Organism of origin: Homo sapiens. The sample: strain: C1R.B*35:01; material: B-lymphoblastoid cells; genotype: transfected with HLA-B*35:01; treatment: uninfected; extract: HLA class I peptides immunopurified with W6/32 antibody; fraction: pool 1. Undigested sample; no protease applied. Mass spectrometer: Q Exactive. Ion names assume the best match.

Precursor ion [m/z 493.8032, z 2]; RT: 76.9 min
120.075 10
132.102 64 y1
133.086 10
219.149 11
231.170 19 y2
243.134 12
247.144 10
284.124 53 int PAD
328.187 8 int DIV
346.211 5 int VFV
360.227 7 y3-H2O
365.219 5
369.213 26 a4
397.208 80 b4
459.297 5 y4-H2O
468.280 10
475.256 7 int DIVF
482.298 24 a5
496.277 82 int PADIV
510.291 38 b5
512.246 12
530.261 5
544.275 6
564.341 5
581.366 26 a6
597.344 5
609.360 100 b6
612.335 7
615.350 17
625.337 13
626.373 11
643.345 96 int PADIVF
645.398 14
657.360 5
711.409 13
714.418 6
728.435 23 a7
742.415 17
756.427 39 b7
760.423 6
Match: IPADIVFVL - almost certain
Chemical formula: C49H79N9O12
Calculated monoisotopic mass: 985.5848 Da
Error: +7.1 ppm
Matched intensity: 77%
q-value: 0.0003
Stretches of unproven order: I1-D4